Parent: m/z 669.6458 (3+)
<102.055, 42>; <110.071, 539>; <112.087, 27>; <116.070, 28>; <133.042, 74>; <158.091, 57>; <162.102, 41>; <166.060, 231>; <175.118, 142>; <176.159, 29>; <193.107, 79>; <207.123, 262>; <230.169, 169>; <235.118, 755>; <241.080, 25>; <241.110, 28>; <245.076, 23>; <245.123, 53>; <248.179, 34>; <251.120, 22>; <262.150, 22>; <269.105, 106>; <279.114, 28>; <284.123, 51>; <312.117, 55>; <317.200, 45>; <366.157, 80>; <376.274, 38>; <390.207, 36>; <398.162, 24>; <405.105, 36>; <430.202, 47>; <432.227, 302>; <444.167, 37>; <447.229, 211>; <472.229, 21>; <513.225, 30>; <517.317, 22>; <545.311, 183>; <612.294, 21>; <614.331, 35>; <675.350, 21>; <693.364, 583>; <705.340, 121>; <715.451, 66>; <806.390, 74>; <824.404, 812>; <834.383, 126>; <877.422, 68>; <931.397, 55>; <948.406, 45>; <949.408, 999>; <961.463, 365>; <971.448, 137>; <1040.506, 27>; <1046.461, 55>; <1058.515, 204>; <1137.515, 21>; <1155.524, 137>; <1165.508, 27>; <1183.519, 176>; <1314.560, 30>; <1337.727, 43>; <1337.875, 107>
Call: [+229.1629]-SDIC[+57.0215]EDPHMFVGGASR (confidence 99%)
Modified residues: a TMT 6/10/11-plex tag on the N-terminus and carbamidomethylation on C4 | Formula: C81[13C]4H132N23[15N]O28S2 | Calculated mass: 2005.9189 Da | Matched intensity: 86% | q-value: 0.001 | Protein match: Uncharacterized protein (NEMVEDRAFT_v1g243450, A7S7W7) | Species: Nematostella vectensis | Order taken from the database: F10-V11, G13-A14
Ion assignments: [(175.12, "y_1"), (262.15, "y_2"), (390.21, "y_4"), (447.23, "y_5"), (693.36, "y_7"), (824.40, "y_8"), (961.46, "y_9"), (1058.52, "y_10"), (317.20, "b_1"), (432.23, "b_2"), (545.31, "b_3"), (705.34, "b_4"), (834.38, "b_5"), (949.41, "b_6"), (1046.46, "b_7"), (1183.52, "b_8"), (1314.56, "b_9"), (158.09, "y_1-NH3"), (245.12, "y_2-NH3"), (430.20, "y_5-NH3"), (675.35, "y_7-H2O"), (806.39, "y_8-H2O"), (472.23, "y_9-H2O^2"), (1040.51, "y_10-H2O"), (1155.52, "y_11-H2O"), (931.40, "b_6-H2O"), (1165.51, "b_8-H2O"), (517.32, "a_3"), (207.12, "internal-PH-CO"), (235.12, "internal-PH"), (241.11, "internal-HM-CO"), (245.08, "internal-ED"), (251.12, "internal-MF-CO"), (269.11, "internal-HM"), (279.11, "internal-MF"), (366.16, "internal-PHM"), (405.11, "internal-C[+57.0215]ED"), (513.23, "internal-PHMF"), (612.29, "internal-PHMFV"), (102.06, "imm(E)"), (110.07, "imm(H)"), (112.09, "imm(R-NH3)"), (133.04, "imm(C(cam))"), (230.17, "intact tag")]

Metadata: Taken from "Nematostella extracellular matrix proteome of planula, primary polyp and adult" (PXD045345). The sample material stems from Nematostella vectensis. Experimental condition: material: decellularized mesoglea (extracellular matrix). Digestion protease: trypsin. Instrument | Q Exactive.